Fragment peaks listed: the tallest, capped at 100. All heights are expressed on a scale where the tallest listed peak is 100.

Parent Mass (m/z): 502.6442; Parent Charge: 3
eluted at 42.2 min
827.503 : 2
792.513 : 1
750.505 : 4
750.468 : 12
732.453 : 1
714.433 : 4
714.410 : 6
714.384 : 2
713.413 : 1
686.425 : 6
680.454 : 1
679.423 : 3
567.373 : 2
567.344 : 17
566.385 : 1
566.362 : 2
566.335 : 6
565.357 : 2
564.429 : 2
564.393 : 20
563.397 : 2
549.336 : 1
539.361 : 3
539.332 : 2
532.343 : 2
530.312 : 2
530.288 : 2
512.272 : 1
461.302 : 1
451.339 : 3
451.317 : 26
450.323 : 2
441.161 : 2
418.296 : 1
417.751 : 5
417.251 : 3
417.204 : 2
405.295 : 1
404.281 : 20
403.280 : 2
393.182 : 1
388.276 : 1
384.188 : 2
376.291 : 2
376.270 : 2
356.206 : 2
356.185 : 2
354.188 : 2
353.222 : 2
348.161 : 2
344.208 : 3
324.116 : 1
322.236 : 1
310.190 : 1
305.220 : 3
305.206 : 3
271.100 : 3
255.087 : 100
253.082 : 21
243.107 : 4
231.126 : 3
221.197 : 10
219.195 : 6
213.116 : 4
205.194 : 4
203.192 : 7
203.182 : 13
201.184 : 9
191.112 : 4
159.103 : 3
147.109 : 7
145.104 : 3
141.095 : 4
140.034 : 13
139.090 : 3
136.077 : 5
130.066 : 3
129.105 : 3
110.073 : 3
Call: (+304.21)-VYFLLDK(+304.21) 99%
Error: -0.5 ppm
Intensity explained: 21%
Bond coverage: 6 of 6
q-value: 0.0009
Order taken from the database: none
Fragment ions: {"451.32": "y1", "566.34": "y2", "679.42": "y3", "792.51": "y4", "404.28": "b1", "567.34": "b2", "714.41": "b3", "827.50": "b4", "549.34": "b2-18", "376.29": "a1", "686.43": "a3", "136.08": "immonium Y"}

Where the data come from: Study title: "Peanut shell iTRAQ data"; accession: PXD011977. Material from Arachis hypogaea was analysed. The sample: run type: fraction series; material: shell; extract: high-pH reversed-phase peptide fraction; itraq channels: mixed treatment conditions. Protease used: trypsin. MS/MS acquired on TripleTOF 5600.